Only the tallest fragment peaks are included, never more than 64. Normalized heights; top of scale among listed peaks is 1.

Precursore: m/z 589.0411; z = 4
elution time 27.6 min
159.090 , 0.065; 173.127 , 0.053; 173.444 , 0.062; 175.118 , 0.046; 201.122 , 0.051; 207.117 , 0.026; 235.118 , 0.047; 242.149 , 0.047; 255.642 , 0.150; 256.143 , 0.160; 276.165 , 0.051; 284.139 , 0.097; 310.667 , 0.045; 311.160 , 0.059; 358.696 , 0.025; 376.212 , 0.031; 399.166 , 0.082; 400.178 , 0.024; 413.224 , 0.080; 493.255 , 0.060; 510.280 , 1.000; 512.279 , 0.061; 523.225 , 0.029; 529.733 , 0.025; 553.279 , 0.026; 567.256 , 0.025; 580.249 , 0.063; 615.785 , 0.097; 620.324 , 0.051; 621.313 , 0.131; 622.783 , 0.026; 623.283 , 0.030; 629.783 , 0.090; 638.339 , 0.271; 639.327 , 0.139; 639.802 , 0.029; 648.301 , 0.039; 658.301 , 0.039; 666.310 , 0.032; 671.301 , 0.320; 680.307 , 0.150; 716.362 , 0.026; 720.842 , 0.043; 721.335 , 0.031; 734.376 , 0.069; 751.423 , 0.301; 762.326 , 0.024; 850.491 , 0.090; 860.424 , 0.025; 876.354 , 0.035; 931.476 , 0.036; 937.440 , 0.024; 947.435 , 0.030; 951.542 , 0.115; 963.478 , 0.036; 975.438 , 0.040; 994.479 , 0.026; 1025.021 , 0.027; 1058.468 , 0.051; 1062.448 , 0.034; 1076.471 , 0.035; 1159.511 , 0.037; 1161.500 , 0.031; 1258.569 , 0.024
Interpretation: GSPWDLDRM[+15.9949]DGGVTVLQPHTR, fairly high
Mods: oxidation on M9
Molecular formula: C100H157N31O33S
Theoretical neutral mass: 2352.1281 Da
Mass error: +3.1 ppm
Explained intensity: 62%
Bond coverage: 9 of 20
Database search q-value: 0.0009
Source protein: Glucose-1-phosphate adenylyltransferase (glgC, Q8RF63)
Residues: 75-95
Precursor neutral mass: 2352.135 Da
Order taken from the database: G1-W4, D5-V13
Ion assignments: 175.118 is y1, 276.165 is y2, 413.224 is y3, 207.117 is y3++, 510.280 is y4, 255.642 is y4++, 638.339 is y5, 751.423 is y6, 376.212 is y6++, 850.491 is y7, 951.542 is y8, 963.478 is y17++, 493.255 is y4-NH3, 620.324 is y5-H2O, 621.313 is y5-NH3, 310.667 is y5-H2O++, 311.160 is y5-NH3++, 931.476 is y17-CH4SO++, 173.127 is internal VT-CO, 201.122 is internal VT, 235.118 is internal PH, 242.149 is internal LQ, 256.143 is internal PW-CO, 284.139 is internal PW, 399.166 is internal PWD, 159.090 is imm W

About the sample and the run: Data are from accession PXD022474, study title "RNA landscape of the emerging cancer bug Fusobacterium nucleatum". Sample origin: Fusobacterium nucleatum subsp. nucleatum ATCC 23726. Experimental condition: strain: ATCC 23726. The enzyme used for digestion was trypsin. Instrument: Orbitrap Fusion; fragmentation: HCD.